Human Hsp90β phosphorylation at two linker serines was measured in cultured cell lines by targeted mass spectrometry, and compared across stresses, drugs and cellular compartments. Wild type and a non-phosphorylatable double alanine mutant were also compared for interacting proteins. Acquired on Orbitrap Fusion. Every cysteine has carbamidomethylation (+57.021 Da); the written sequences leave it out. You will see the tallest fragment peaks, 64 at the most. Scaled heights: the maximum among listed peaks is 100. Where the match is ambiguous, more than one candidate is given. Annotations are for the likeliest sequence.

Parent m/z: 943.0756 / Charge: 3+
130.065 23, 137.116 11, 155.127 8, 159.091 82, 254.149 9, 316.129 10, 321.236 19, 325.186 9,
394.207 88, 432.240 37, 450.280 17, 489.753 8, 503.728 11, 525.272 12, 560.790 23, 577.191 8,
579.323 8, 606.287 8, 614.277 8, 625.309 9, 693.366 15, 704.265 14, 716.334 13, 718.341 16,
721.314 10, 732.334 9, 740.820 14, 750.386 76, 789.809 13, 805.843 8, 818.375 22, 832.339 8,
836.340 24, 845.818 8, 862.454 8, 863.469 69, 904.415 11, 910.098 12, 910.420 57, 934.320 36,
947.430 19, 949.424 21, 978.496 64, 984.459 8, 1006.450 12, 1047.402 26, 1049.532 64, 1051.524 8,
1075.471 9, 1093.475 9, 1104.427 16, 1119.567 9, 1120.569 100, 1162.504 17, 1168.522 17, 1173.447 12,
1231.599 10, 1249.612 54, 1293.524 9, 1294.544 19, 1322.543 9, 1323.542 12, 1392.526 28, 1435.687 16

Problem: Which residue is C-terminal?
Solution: Lysine, symbol K.

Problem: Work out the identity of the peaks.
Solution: 137.116 y1-H2O, 155.127 y1, 159.091 W immonium, 254.149 b2, 316.129 internal WE, 321.236 y2, 325.186 b3, 394.207 b4-H3PO4, 432.240 y7++, 450.280 y3, 489.753 y8++, 503.728 b10-H3PO4++, 525.272 y9++, 560.790 y10++, 579.323 y4, 606.287 b6-H3PO4, 625.309 y11++, 693.366 y5, 704.265 b6, 721.314 b7-H3PO4, 740.820 b14-H3PO4++, 750.386 y6, 789.809 b14++, 836.340 b8-H3PO4, 845.818 b15-NH3++, 863.469 y7, 910.420 parent-H3PO4+++, 934.320 b8, 949.424 b9-H3PO4, 978.496 y8, 1006.450 b10-H3PO4, 1047.402 b9, 1049.532 y9, 1093.475 b11-H3PO4, 1104.427 b10, 1120.569 y10, 1168.522 y21++, 1173.447 b11-H2O, 1231.599 y11-H2O, 1249.612 y11, 1294.544 b13-H3PO4, 1322.543 y24-NH3++, 1392.526 b13, 1435.687 y12

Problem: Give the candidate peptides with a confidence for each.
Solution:
1. R[+10.0083]SAS[+79.9663]PDDDLGSSNWEAADLGNEER[+10.0083]K[+8.0142]: very strong

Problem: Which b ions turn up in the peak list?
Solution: b2, b3, b6, b8, b9, b10, b13 and b14.

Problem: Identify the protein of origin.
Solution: Small acidic protein (SMAP, O00193), residues 14 to 38.